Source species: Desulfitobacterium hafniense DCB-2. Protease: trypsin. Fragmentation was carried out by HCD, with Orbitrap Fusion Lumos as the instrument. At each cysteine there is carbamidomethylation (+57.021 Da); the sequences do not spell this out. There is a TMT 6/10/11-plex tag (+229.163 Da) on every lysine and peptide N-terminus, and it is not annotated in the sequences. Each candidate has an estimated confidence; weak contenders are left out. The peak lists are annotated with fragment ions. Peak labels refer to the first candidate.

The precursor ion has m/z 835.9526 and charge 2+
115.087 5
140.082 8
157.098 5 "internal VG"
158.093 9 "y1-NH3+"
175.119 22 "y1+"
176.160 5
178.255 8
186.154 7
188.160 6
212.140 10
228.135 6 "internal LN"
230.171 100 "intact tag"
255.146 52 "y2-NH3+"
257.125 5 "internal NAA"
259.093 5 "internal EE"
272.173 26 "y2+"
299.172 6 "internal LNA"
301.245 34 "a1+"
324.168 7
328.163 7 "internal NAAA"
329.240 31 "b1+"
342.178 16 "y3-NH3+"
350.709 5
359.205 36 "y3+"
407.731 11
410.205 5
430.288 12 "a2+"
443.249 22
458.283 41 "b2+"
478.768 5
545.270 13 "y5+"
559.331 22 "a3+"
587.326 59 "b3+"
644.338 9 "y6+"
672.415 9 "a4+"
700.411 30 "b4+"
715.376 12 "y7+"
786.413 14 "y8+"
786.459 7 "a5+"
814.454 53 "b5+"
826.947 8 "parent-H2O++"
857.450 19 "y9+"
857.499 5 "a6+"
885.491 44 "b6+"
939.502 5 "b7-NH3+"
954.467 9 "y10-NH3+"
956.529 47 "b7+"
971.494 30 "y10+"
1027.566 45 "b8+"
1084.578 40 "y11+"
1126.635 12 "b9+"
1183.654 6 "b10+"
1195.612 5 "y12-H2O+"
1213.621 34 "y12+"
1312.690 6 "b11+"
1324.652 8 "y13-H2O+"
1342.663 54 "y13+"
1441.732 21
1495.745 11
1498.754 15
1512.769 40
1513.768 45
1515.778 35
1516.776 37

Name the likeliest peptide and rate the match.
VEELNAAAVGESPR
P(correct): 0.99

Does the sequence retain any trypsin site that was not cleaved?
Zero missed sites.

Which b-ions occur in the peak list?
b1, b2, b3, b4, b5, b6, b7, b8, b9, b10 and b11.